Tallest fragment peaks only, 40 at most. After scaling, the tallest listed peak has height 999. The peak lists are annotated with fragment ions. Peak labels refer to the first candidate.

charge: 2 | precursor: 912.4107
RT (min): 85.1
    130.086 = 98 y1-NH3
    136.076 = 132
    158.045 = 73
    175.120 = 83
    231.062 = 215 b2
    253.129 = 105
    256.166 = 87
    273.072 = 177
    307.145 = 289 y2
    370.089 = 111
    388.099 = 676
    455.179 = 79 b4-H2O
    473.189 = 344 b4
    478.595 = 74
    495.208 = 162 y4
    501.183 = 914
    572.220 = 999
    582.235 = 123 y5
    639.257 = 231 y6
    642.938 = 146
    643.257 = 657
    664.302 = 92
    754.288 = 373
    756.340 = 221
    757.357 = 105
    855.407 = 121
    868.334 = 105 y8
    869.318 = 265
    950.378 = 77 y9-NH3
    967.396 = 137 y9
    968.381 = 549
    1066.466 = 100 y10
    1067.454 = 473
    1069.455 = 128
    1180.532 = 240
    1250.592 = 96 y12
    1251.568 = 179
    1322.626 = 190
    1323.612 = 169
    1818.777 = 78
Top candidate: DDELTALVVDNGSGMC[Carbamidomethyl]K 0.98
PTMs: carbamidomethylation on C16
Elemental formula: C73H122N20O30S2
Precursor mass error: -0.5 ppm
Species: Mus musculus

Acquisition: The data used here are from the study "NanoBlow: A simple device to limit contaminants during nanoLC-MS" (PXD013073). Source organism: Mus musculus. The sample: material: brain tryptic digest; dose: 100 ng peptide injected. Enzyme: trypsin. Setup: Q Exactive, HCD.